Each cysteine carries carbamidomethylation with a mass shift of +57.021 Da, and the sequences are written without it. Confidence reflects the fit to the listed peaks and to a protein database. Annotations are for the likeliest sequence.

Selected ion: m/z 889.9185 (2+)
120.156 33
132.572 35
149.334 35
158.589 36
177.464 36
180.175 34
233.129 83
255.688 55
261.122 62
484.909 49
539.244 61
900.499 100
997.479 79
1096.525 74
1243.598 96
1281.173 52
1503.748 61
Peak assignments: y5 = 539.24; y9 = 997.48; y10 = 1096.53; y11 = 1243.60; y13 = 1503.75
Rank 1: SSTPYFVN(deam)VLMGGYDK
Confidence in the match: strong, 85%
Close rivals: -
Formula: C81H119N17O26S | Theoretical neutral mass: 1777.8233 Da | Precursor error: -0.5 ppm | Intensity explained: 38%

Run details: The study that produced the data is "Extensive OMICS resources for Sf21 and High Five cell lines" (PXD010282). The study covers Spodoptera frugiperda and Trichoplusia ni. Sample conditions: strain: High Five; material: cells; extract: tryptic peptides, high pH reversed-phase prefractionated; method: MaxQuant Andromeda peak list, HCD FTMS. Digestion was done with trypsin. These are deconvoluted peaks, so an ion of higher charge, the precursor included, can appear at its 1+ m/z.